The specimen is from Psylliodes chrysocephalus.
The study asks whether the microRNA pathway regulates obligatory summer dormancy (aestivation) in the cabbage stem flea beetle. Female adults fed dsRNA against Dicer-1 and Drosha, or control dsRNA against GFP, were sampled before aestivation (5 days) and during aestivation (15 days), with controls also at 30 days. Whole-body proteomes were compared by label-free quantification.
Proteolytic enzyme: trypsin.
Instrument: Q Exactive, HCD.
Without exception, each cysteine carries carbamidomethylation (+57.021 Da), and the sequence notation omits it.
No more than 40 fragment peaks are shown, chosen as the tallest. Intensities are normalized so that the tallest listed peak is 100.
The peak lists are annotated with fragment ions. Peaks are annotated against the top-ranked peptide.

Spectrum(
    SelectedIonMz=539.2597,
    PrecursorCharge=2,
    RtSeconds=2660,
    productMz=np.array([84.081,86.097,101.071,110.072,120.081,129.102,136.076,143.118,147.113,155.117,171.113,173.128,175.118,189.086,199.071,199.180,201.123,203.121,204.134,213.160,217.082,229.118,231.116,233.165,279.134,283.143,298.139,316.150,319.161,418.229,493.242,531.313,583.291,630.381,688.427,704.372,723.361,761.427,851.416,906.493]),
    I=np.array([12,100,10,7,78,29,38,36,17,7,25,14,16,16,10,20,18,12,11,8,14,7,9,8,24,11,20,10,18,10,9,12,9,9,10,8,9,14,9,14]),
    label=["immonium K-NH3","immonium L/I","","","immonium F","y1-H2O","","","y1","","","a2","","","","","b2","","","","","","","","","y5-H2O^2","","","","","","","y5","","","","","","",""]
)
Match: LSFM[+15.9949]SAFMK
Assignment confidence: probable
Modifications: oxidation on M4 | Chemical formula: C49H76N10O13S2 | Calculated monoisotopic mass: 1076.5035 Da | Error: +1.3 ppm | Share of listed intensity explained: 40% | Backbone bonds with an ion: 3 of 8 | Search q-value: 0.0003 | From protein: Dihydrolipoyllysine-residue succinyltransferase component of 2-oxoglutarate dehydrogenase complex, mitochondrial (PSYICH_LOCUS15619, A0A9P0DBL7) | Stretches of unproven order: L1-S2, F3-M4, S5-M8